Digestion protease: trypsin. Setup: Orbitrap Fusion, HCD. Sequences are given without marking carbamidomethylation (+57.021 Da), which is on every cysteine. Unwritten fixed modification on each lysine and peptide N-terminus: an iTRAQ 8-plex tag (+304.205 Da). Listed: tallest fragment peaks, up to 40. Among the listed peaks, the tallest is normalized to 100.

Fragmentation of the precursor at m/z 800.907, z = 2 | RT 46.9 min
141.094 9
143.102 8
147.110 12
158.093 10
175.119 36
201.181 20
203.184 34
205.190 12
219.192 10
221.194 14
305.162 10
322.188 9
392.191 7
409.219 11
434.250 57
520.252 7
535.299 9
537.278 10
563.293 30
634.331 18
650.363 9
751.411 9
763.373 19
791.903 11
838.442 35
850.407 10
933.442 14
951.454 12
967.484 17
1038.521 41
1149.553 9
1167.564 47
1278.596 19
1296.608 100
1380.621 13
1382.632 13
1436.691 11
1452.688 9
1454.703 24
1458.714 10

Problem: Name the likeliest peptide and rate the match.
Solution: EEAESTLQSFR (prob. 99%)

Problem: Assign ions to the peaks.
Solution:
  158.093 y1-NH3
  175.119 y1
  305.162 y2-NH3
  322.188 y2
  392.191 y3-NH3
  409.219 y3
  434.250 b1
  520.252 y4-NH3
  535.299 a2
  537.278 y4
  563.293 b2
  634.331 b3
  650.363 y5
  751.411 y6
  763.373 b4
  791.903 parent-H2O²⁺
  838.442 y7
  850.407 b5
  933.442 b6-H2O
  951.454 b6
  967.484 y8
  1038.521 y9
  1149.553 y10-H2O
  1167.564 y10

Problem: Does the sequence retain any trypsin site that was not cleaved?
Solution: Zero missed sites.

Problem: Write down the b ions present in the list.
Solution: b1, b2, b3, b4, b5 and b6.

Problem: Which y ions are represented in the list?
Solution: y1, y2, y3, y4, y5, y6, y7, y8, y9 and y10.